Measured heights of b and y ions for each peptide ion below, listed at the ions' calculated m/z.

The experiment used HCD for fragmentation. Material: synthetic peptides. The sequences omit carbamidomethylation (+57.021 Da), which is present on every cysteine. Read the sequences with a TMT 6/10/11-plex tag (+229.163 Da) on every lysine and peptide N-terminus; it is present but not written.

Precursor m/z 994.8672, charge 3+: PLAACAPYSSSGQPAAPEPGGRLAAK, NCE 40
| 327.223 | 5 | "b(1)"
| 376.276 | 21 | "y(1)"
| 422.782 | 1 | "y(6)^2+"
| 440.307 | 55 | "b(2)"
| 447.313 | 14 | "y(2)"
| 499.819 | 40 | "y(8)^2+"
| 511.344 | 63 | "b(3)"
| 518.350 | 13 | "y(3)"
| 564.340 | 2 | "y(9)^2+"
| 582.381 | 51 | "b(4)"
| 612.867 | 13 | "y(10)^2+"
| 631.434 | 14 | "y(4)"
| 648.385 | 8 | "y(11)^2+"
| 683.904 | 1 | "y(12)^2+"
| 732.430 | 27 | "y(13)^2+"
| 742.412 | 80 | "b(5)"
| 813.449 | 100 | "b(6)"
| 824.970 | 3 | "y(15)^2+"
| 868.486 | 6 | "y(16)^2+"
| 910.502 | 4 | "b(7)"
| 912.002 | 3 | "y(17)^2+"
| 955.518 | 4 | "y(18)^2+"
| 998.631 | 58 | "y(8)"
| 1073.565 | 15 | "b(8)"
| 1085.576 | 7 | "y(20)^2+"
| 1121.095 | 2 | "y(21)^2+"
| 1127.673 | 4 | "y(9)"
| 1160.597 | 8 | "b(9)"
| 1201.110 | 2 | "y(22)^2+"
| 1224.726 | 59 | "y(10)"
| 1247.629 | 4 | "b(10)"
| 1295.763 | 13 | "y(11)"
| 1334.661 | 2 | "b(11)"
| 1366.800 | 7 | "y(12)"
| 1391.683 | 4 | "b(12)"
| 1463.853 | 40 | "y(13)"
| 1519.741 | 5 | "b(13)"
| 1648.933 | 3 | "y(15)"
| 1735.965 | 2 | "y(16)"

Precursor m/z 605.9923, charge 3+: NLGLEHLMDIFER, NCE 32
| 175.119 | 11 | "y(1)"
| 304.162 | 1 | "y(2)"
| 344.213 | 2 | "b(1)"
| 447.256 | 100 | "b(6)^2+"
| 451.230 | 6 | "y(3)"
| 457.297 | 3 | "b(2)"
| 503.798 | 31 | "b(7)^2+"
| 514.319 | 15 | "b(3)"
| 530.766 | 24 | "y(8)^2+"
| 564.314 | 24 | "y(4)"
| 569.318 | 4 | "b(8)^2+"
| 595.287 | 2 | "y(9)^2+"
| 626.831 | 31 | "b(9)^2+"
| 627.403 | 17 | "b(4)"
| 679.341 | 24 | "y(5)"
| 680.340 | 6 | "y(11)^2+"
| 683.374 | 7 | "b(10)^2+"
| 756.445 | 85 | "b(5)"
| 756.908 | 2 | "b(11)^2+"
| 810.381 | 76 | "y(6)"
| 821.429 | 2 | "b(12)^2+"
| 893.504 | 7 | "b(6)"
| 923.466 | 46 | "y(7)"
| 1060.524 | 9 | "y(8)"
| 1189.567 | 2 | "y(9)"

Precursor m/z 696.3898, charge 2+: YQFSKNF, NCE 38
| 393.234 | 100 | "b(1)"
| 521.292 | 85 | "b(2)"
| 556.829 | 26 | "b(5)^2+"
| 613.850 | 29 | "b(6)^2+"
| 637.387 | 28 | "y(3)"
| 668.361 | 42 | "b(3)"
| 724.419 | 62 | "y(4)"
| 755.393 | 29 | "b(4)"
| 871.488 | 47 | "y(5)"
| 999.546 | 44 | "y(6)"

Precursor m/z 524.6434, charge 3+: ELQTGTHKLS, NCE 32
| 110.071 | 69 | "immonium H"
| 357.229 | 100 | "y(4)^2+"
| 359.213 | 12 | "b(1)"
| 407.753 | 22 | "y(5)^2+"
| 436.264 | 12 | "y(6)^2+"
| 472.297 | 16 | "b(2)"
| 486.787 | 19 | "y(7)^2+"
| 498.769 | 78 | "b(7)^2+"
| 576.392 | 94 | "y(3)"
| 600.355 | 47 | "b(3)"
| 701.403 | 19 | "b(4)"
| 713.451 | 59 | "y(4)"
| 758.425 | 31 | "b(5)"
| 814.498 | 9 | "y(5)"
| 859.472 | 69 | "b(6)"
| 871.520 | 16 | "y(6)"

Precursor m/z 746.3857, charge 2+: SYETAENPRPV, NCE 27
| 215.139 | 14 | "y(2)"
| 317.202 | 12 | "b(1)"
| 468.293 | 19 | "y(4)"
| 480.266 | 6 | "b(2)"
| 582.336 | 36 | "y(5)"
| 609.308 | 22 | "b(3)"
| 639.320 | 100 | "b(9)^2+"
| 687.846 | 4 | "b(10)^2+"
| 710.356 | 4 | "b(4)"
| 711.378 | 4 | "y(6)"
| 781.393 | 7 | "b(5)"
| 782.416 | 6 | "y(7)"
| 883.463 | 16 | "y(8)"
| 910.436 | 33 | "b(6)"
| 1012.506 | 5 | "y(9)"
| 1024.479 | 24 | "b(7)"
| 1175.569 | 7 | "y(10)"

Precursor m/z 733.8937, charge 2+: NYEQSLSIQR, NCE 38
| 175.119 | 100 | "y(1)"
| 303.178 | 19 | "y(2)"
| 344.213 | 74 | "b(1)"
| 416.262 | 9 | "y(3)"
| 503.294 | 20 | "y(4)"
| 507.276 | 38 | "b(2)"
| 616.378 | 10 | "y(5)"
| 636.319 | 66 | "b(3)"
| 703.410 | 19 | "y(6)"
| 764.378 | 49 | "b(4)"
| 831.468 | 39 | "y(7)"
| 851.410 | 56 | "b(5)"
| 960.511 | 23 | "y(8)"
| 964.494 | 33 | "b(6)"
| 1051.526 | 45 | "b(7)"
| 1123.574 | 30 | "y(9)"
| 1164.610 | 7 | "b(8)"
| 1292.668 | 22 | "b(9)"

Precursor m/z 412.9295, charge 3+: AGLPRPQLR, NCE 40
| 175.119 | 57 | "y(1)"
| 257.161 | 5 | "y(4)^2+"
| 288.203 | 12 | "y(2)"
| 301.207 | 20 | "b(1)"
| 358.229 | 100 | "b(2)"
| 362.737 | 13 | "b(5)^2+"
| 383.738 | 8 | "y(6)^2+"
| 411.263 | 2 | "b(6)^2+"
| 416.262 | 11 | "y(3)"
| 440.280 | 2 | "y(7)^2+"
| 468.791 | 6 | "y(8)^2+"
| 471.313 | 62 | "b(3)"
| 475.293 | 11 | "b(7)^2+"
| 513.314 | 79 | "y(4)"
| 568.366 | 2 | "b(4)"
| 766.468 | 4 | "y(6)"
| 879.552 | 4 | "y(7)"

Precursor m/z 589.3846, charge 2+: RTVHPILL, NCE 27
| 245.186 | 4 | "y(2)"
| 362.227 | 10 | "b(4)^2+"
| 410.753 | 15 | "b(5)^2+"
| 455.323 | 16 | "y(4)"
| 467.295 | 100 | "b(6)^2+"
| 523.837 | 90 | "b(7)^2+"
| 586.387 | 4 | "b(3)"
| 592.382 | 2 | "y(5)"
| 723.446 | 24 | "b(4)"
| 933.583 | 1 | "b(6)"

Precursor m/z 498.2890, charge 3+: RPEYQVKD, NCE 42
| 193.639 | 17 | "b(1)^2+"
| 306.687 | 48 | "b(3)^2+"
| 386.271 | 33 | "b(1)"
| 452.248 | 62 | "b(5)^2+"
| 491.303 | 100 | "y(2)"
| 501.782 | 15 | "b(6)^2+"
| 590.371 | 56 | "y(3)"
| 612.367 | 20 | "b(3)"
| 718.430 | 19 | "y(4)"
| 775.430 | 13 | "b(4)"
| 881.493 | 11 | "y(5)"
| 903.489 | 22 | "b(5)"
| 1002.557 | 15 | "b(6)"
| 1107.588 | 9 | "y(7)"

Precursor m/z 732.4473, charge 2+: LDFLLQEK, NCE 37
| 343.254 | 29 | "b(1)"
| 376.276 | 46 | "y(1)"
| 458.281 | 100 | "b(2)"
| 505.318 | 30 | "y(2)"
| 605.350 | 46 | "b(3)"
| 633.377 | 37 | "y(3)"
| 718.434 | 49 | "b(4)"
| 746.461 | 34 | "y(4)"
| 831.518 | 29 | "b(5)"
| 859.545 | 15 | "y(5)"
| 959.576 | 16 | "b(6)"
| 1006.613 | 24 | "y(6)"
| 1088.619 | 11 | "b(7)"
| 1121.640 | 16 | "y(7)"

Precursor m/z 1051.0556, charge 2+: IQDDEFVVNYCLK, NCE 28
| 343.254 | 100 | "b(1)"
| 376.276 | 100 | "y(1)"
| 586.340 | 100 | "b(3)"
| 649.390 | 50 | "y(3)"
| 701.367 | 100 | "b(4)"
| 926.497 | 50 | "y(5)"
| 1025.565 | 50 | "y(6)"
| 1076.546 | 50 | "b(7)"

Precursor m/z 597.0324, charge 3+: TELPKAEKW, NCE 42
| 205.097 | 6 | "y(1)"
| 331.218 | 23 | "b(1)"
| 460.260 | 100 | "b(2)"
| 514.331 | 11 | "b(5)^2+"
| 549.850 | 7 | "b(6)^2+"
| 562.355 | 30 | "y(2)"
| 573.345 | 53 | "b(3)"
| 608.876 | 43 | "y(6)^2+"
| 614.371 | 15 | "b(7)^2+"
| 665.418 | 15 | "y(7)^2+"
| 670.397 | 4 | "b(4)"
| 691.398 | 16 | "y(3)"
| 729.940 | 7 | "y(8)^2+"
| 762.435 | 30 | "y(4)"
| 1027.655 | 2 | "b(5)"
| 1119.693 | 4 | "y(5)"
| 1216.745 | 14 | "y(6)"

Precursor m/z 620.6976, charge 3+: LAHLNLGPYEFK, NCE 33
| 276.179 | 22 | "b(3)^2+"
| 332.721 | 16 | "b(4)^2+"
| 343.254 | 3 | "b(1)"
| 376.276 | 17 | "y(1)"
| 389.742 | 100 | "b(5)^2+"
| 414.291 | 11 | "b(2)"
| 446.284 | 17 | "b(6)^2+"
| 456.755 | 19 | "y(5)^2+"
| 474.795 | 33 | "b(7)^2+"
| 485.266 | 4 | "y(6)^2+"
| 523.344 | 36 | "y(2)"
| 551.350 | 24 | "b(3)"
| 604.853 | 2 | "b(9)^2+"
| 652.387 | 20 | "y(3)"
| 655.371 | 1 | "y(9)^2+"
| 664.434 | 6 | "b(4)"
| 669.374 | 2 | "b(10)^2+"
| 778.477 | 7 | "b(5)"
| 815.450 | 9 | "y(4)"
| 891.561 | 5 | "b(6)"
| 912.503 | 17 | "y(5)"
| 948.583 | 8 | "b(7)"
| 969.524 | 16 | "y(6)"
| 1082.608 | 3 | "y(7)"
| 1196.651 | 1 | "y(8)"